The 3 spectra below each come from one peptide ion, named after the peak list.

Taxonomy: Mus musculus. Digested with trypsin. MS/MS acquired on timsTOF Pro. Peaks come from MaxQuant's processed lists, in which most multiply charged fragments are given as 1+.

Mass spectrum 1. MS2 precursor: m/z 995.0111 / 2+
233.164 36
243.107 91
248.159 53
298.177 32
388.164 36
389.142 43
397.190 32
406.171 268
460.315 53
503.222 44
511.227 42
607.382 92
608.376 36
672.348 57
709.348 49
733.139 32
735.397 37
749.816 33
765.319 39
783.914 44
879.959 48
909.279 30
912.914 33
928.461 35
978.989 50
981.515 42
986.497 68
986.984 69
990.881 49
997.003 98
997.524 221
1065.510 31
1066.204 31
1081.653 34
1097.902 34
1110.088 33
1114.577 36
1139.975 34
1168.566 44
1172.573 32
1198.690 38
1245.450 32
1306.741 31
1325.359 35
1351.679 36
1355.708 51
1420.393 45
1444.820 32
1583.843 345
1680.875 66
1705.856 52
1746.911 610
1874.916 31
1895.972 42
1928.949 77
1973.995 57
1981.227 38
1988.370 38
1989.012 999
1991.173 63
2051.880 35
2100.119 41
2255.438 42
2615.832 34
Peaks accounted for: 248.159: y2 +TK | 460.315: y4 +VL | 607.382: y5 +F | 1583.843: y13 | 1746.911: y14 +Y | 243.107: b2 +NQ | 406.171: b3 +Y | 503.222: b4 +P | 765.319: b6 +DF | 735.397: y12-17(2+) | 783.914: y13-17(2+) | 388.164: b3-18 | 389.142: b3-17 | 986.497: parent-17(2+) | 1989.012: parent
Assignment: NQYPDFNNYLIFVLTK
ID confidence: good
Calculated monoisotopic mass: 1988.0044 Da
Error: +1.6 ppm
Peptide ends: one end was not made by the enzyme

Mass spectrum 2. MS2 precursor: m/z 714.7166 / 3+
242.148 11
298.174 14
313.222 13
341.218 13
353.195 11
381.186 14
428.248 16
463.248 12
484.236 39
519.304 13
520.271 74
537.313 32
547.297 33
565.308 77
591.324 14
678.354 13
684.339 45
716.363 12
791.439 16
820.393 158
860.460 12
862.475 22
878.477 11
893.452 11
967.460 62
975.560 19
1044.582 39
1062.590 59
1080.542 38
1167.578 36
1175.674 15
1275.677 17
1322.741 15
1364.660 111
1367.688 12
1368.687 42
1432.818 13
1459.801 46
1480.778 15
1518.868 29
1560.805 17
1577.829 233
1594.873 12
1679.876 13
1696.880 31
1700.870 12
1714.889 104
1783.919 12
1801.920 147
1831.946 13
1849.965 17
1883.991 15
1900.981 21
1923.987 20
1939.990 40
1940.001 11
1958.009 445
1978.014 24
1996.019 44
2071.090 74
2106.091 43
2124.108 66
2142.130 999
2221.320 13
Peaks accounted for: 463.248: y4 | 520.271: y5 +G | 820.393: y7 +HY | 967.460: y8 +F | 484.236: y8(2+) | 1080.542: y9 +I | 1167.578: y10 +S | 1367.688: y12 +SI | 1480.778: y13 +L | 1577.829: y14 +P | 1714.889: y15 +H | 1801.920: y16 +S | 1900.981: y17 +V | 1958.009: y18 +G | 2071.090: y19 +I | 242.148: b3 +AIG | 341.218: b4 +V | 428.248: b5 +S | 565.308: b6 +H | 862.475: b9 +PLS | 975.560: b10 +I | 1062.590: b11 +S | 1175.674: b12 +I | 1322.741: b13 +F | 1459.801: b14 +H | 1679.876: b16 +YG | 1996.019: b19 +TSQ | 1560.805: y14-17 | 1696.880: y15-18 | 1783.919: y16-18 | 1940.001: y18-18 | 547.297: b6-18 | 1044.582: b11-18 | 1849.965: b18-18 | 1978.014: b19-18 | 313.222: a4 | 537.313: a6 | 2142.130: parent | 298.174: internal-PLS | 381.186: internal-GVSH
Assignment: AIGVSHPLSISIFHYGTSQK
ID confidence: firm
Calculated monoisotopic mass: 2141.1269 Da
Error: +0.5 ppm
Peptide ends: one end was not made by the enzyme

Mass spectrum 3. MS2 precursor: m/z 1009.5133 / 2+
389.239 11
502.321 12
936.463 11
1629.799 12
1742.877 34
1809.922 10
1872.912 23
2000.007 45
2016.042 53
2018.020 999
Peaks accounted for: 389.239: y3 +LEK | 502.321: y4 +L | 1809.922: y14 | 1629.799: b13 | 1742.877: b14 +L | 936.463: b15(2+) +E | 2018.020: parent
Assignment: AHVSWELQHYHQLLEK
ID confidence: good
Calculated monoisotopic mass: 2017.0170 Da
Error: -2.5 ppm
Peptide ends: one end was not made by the enzyme